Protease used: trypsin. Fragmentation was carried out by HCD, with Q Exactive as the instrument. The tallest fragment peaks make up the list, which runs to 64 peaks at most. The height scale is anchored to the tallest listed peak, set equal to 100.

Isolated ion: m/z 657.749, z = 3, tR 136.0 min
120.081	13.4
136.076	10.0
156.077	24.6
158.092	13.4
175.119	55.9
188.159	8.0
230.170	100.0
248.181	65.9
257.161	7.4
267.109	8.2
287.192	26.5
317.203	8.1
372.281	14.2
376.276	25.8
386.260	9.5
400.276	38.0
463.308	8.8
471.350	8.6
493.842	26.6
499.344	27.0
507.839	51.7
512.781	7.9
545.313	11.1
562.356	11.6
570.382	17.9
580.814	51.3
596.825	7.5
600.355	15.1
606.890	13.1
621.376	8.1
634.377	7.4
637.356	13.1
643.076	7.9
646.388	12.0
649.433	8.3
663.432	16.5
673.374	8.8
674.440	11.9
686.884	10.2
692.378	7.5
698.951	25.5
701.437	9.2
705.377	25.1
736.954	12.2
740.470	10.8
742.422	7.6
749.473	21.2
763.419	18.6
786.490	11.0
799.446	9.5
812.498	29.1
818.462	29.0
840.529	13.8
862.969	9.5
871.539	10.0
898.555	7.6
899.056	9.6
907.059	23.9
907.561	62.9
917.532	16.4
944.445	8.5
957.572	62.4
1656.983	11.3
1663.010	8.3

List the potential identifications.
(tmt)-GLVASK(tmt)PTLATLSVR (prob. 99%)

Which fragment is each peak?
158.092 is y1-NH3, 175.119 is y1, 230.170 is intact tag, 257.161 is y2-NH3, 287.192 is b1, 372.281 is a2, 400.276 is b2, 471.350 is a3, 499.344 is b3, 507.839 is b6++, 562.356 is y14+++, 570.382 is b4, 606.890 is b8++, 646.388 is y6, 663.432 is b9++, 698.951 is b10++, 701.437 is y11++, 736.954 is y12++, 740.470 is b11-H2O++, 749.473 is b11++, 786.490 is y13++, 840.529 is b13-H2O++, 957.572 is y9